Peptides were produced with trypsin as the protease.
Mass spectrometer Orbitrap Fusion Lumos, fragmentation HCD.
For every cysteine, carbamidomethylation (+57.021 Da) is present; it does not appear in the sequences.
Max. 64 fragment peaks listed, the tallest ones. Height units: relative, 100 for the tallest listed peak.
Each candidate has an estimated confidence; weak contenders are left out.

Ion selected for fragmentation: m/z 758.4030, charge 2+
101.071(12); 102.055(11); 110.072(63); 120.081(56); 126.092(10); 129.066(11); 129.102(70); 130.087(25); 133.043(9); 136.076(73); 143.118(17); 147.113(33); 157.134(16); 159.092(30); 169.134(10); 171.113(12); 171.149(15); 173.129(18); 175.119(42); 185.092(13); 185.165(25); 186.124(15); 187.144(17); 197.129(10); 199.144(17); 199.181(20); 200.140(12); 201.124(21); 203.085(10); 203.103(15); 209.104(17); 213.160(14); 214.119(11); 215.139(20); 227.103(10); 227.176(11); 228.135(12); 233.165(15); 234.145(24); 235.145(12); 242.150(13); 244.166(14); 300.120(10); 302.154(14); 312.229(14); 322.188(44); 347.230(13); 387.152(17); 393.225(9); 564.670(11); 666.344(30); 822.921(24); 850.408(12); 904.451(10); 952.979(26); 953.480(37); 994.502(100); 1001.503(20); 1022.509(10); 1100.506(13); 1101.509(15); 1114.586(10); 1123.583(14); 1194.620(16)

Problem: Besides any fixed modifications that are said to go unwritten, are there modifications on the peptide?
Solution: No.

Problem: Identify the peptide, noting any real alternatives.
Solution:
- AIHAGLECGLFLSK - very high, 99%

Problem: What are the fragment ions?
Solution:
102.06	immonium E
110.07	immonium H
120.08	immonium F
129.10	y1-H2O
130.09	y1-NH3
133.04	immonium C(cam)
147.11	y1
157.13	a2
234.15	y2
242.15	internal AGL
322.19	b3
347.23	y3
393.23	b4
666.34	y12²⁺
953.48	y8
1022.51	b10
1123.58	y10
1194.62	y11

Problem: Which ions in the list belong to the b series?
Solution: b3, b4 and b10.